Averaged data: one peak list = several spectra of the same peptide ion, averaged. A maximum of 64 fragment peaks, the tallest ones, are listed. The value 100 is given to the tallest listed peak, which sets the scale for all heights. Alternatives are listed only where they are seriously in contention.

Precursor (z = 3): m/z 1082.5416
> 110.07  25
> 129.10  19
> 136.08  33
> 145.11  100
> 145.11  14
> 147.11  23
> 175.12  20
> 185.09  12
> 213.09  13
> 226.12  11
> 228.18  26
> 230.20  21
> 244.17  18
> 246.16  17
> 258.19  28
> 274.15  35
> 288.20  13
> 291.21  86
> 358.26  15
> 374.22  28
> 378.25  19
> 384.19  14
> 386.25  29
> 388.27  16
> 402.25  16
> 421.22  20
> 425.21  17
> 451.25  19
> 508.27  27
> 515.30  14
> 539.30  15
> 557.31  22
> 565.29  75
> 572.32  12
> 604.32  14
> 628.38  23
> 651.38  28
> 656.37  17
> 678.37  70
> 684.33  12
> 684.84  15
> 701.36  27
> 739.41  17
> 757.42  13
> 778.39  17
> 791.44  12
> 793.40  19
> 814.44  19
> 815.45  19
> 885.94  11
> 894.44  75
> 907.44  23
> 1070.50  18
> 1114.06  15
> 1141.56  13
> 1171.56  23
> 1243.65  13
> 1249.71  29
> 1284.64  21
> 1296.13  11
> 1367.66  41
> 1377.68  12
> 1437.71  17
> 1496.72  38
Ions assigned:
mz,ion
136.08,immonium Y
145.11,cleaved tag
230.20,a1
258.19,b1
291.21,y1
451.25,y2
508.27,y3
539.30,b4-H2O
557.31,b4
565.29,y4
628.38,a5
656.37,b5
678.37,y5
739.41,b6-H2O
757.42,b6
793.40,y6
907.44,y7
1070.50,y8
1114.06,y17^2+
1171.56,y9
1284.64,y10
1496.72,y12
Candidate: (itraq4)-IDPSVTMMTVEEK(itraq4)PDITYNDIGGC(cam)K(itraq4) (0.99)
Elemental formula: C131[13C]9H229N32[15N]3O46S3
Theoretical neutral mass: 3244.6031 Da
Share of listed intensity explained: 47%
Cleavages seen: 16 of 24

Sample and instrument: Organism: Plasmodium falciparum. The fragmentation method was HCD.